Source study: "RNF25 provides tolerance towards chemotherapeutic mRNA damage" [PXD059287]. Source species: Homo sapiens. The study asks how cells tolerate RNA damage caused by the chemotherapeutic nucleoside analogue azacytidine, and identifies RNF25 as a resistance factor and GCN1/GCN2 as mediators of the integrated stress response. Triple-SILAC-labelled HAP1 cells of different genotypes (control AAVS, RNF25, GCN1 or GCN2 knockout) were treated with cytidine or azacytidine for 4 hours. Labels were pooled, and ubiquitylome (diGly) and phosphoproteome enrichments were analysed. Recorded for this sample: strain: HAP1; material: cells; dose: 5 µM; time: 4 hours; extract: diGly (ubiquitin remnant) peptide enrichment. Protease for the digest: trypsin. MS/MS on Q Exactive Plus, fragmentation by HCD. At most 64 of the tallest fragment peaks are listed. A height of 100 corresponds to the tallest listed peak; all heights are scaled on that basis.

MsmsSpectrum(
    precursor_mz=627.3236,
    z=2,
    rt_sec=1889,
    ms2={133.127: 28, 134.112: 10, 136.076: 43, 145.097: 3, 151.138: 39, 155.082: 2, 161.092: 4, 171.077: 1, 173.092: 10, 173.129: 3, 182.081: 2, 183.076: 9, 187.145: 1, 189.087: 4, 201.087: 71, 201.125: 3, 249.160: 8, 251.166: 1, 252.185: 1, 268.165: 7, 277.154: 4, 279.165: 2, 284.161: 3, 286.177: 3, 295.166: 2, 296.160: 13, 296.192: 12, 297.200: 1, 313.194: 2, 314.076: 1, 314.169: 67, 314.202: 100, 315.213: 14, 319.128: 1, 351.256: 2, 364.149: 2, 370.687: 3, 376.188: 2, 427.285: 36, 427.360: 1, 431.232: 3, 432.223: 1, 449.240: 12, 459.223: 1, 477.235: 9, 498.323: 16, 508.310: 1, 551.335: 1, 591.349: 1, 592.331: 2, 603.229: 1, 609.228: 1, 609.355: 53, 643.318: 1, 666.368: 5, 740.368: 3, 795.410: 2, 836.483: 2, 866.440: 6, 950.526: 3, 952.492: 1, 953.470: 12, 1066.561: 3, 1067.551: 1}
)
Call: TAMNGISANGVSK[+4.0251]
Est. probability: 45%
Close rivals: something unlisted (prob. 55%)
Peak annotations:
133.127  y1-H2O
134.112  y1-NH3
145.097  a2
151.138  y1
155.082  b2-H2O
173.092  b2
508.310  y5
666.368  y7
836.483  y9
950.526  y10